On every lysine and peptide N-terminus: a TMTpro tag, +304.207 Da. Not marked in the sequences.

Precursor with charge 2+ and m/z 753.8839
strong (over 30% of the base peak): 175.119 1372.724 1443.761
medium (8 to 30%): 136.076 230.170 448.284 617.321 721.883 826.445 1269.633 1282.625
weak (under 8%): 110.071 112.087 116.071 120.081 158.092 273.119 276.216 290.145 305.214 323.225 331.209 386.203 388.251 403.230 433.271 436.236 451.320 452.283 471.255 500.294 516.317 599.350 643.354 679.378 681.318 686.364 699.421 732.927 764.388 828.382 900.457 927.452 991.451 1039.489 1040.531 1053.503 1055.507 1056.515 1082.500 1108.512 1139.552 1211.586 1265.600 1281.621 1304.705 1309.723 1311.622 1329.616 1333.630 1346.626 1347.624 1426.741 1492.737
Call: M(+15.99)NDFYILDR 0.99
PTMs: oxidation on M1 | Chemical formula: C61[13C]7H104N14[15N]2O20S | Mass error: +1.6 ppm | Bond coverage: 7 of 8 | From protein: Anoctamin-6 (Ano6, Q6P9J9) | Residues: 192-200 | Organism: Mus musculus | Measured neutral mass: 1505.753 Da | Residues the ladder does not order: N2-D3
Peaks accounted for:
m/z 175.119: y1
m/z 290.145: y2
m/z 403.230: y3
m/z 516.317: y4
m/z 679.378: y5
m/z 826.445: y6
m/z 1055.507: y8
m/z 681.318: b3
m/z 828.382: b4
m/z 991.451: b5
m/z 158.092: y1-NH3
m/z 273.119: y2-NH3
m/z 386.203: y3-NH3
m/z 617.321: b3-CH4SO
m/z 764.388: b4-CH4SO
m/z 927.452: b5-CH4SO
m/z 1040.531: b6-CH4SO
m/z 721.883: prec-CH4SO++
m/z 112.087: imm R-NH3
m/z 120.081: imm F
m/z 136.076: imm Y
m/z 305.214: tag ion

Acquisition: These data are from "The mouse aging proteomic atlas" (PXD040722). The sample was sourced from Mus musculus. Conditions of this sample: strain: C57BL/6J; genotype: wild type; mixed in run: ages 6, 15, 24 and 30 months. The enzyme used for digestion was trypsin. Data were collected on Orbitrap Fusion Lumos.